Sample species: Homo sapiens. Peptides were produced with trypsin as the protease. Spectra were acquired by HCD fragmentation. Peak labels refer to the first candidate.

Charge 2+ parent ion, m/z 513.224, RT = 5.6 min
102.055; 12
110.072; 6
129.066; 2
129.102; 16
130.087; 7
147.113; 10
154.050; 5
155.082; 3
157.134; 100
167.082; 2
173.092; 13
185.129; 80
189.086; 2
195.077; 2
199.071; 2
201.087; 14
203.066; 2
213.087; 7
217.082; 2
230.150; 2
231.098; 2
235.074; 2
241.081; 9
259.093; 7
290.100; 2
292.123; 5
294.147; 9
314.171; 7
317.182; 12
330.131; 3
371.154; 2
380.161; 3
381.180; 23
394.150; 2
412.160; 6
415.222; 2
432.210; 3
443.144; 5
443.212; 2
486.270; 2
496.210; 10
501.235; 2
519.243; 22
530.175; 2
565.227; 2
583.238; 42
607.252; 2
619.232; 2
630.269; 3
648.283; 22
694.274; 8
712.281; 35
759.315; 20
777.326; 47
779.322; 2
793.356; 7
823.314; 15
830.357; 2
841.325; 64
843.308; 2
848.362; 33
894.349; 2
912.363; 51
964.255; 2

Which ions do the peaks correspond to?
147.113 is y1, 294.147 is y2, 381.180 is y3, 496.210 is y4, 583.238 is y5, 292.123 is y5++, 712.281 is y6, 841.325 is y7, 912.363 is y8, 185.129 is b2, 314.171 is b3, 443.212 is b4, 129.102 is y1-H2O, 130.087 is y1-NH3, 230.150 is y2-CH4SO, 317.182 is y3-CH4SO, 432.210 is y4-CH4SO, 519.243 is y5-CH4SO, 565.227 is y5-H2O, 648.283 is y6-CH4SO, 694.274 is y6-H2O, 777.326 is y7-CH4SO, 823.314 is y7-H2O, 412.160 is y7-H2O++, 848.362 is y8-CH4SO, 894.349 is y8-H2O, 157.134 is a2, 415.222 is a4, 173.092 is int AE-CO, 189.086 is int ES-CO, 199.071 is int ES-H2O, 201.087 is int AE, 203.066 is int SD, 217.082 is int ES, 231.098 is int EE-CO, 235.074 is int SM[Oxidation], 241.081 is int EE-H2O, 259.093 is int EE, 290.100 is int SDS, 330.131 is int AEE, 102.055 is imm. E

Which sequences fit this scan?
* LAEESDSM[Oxidation]K (99%)

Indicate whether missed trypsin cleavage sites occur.
Zero.

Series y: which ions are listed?
y1, y2, y3, y4, y5, y6, y7 and y8.